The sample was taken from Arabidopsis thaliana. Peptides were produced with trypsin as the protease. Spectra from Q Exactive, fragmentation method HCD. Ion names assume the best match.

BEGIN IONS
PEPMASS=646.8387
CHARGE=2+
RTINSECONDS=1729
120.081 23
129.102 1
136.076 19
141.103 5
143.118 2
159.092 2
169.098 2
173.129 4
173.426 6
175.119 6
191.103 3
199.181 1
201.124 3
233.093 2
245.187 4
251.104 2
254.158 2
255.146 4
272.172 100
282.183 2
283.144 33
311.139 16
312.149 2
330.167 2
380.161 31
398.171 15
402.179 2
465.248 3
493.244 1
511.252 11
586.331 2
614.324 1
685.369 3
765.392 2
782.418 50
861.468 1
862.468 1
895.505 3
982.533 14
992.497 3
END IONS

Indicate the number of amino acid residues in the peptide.
The peptide has 11 residues.

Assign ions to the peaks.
{"y1": 175.119, "y2": 272.172, "y5": 614.324, "y6": 685.369, "y7": 782.418, "y8": 895.505, "y9": 982.533, "b2": 311.139, "b3": 398.171, "b4": 511.252, "y2-NH3": 255.146, "y7-NH3": 765.392, "b3-H2O": 380.161, "b4-H2O": 493.244, "a2": 283.144, "int. PA-CO": 141.103, "int. PA": 169.098, "int. SL-CO": 173.129, "int. SL": 201.124, "int. YS-H2O": 233.093, "int. YS": 251.104, "int. LPA": 282.183, "immonium F": 120.081, "immonium Y": 136.076}

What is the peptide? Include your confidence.
FYSLPALNDPR (prob. 0.99)

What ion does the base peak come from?
m/z 272.172 is y2: the last 2 residues (PR), charge 1+.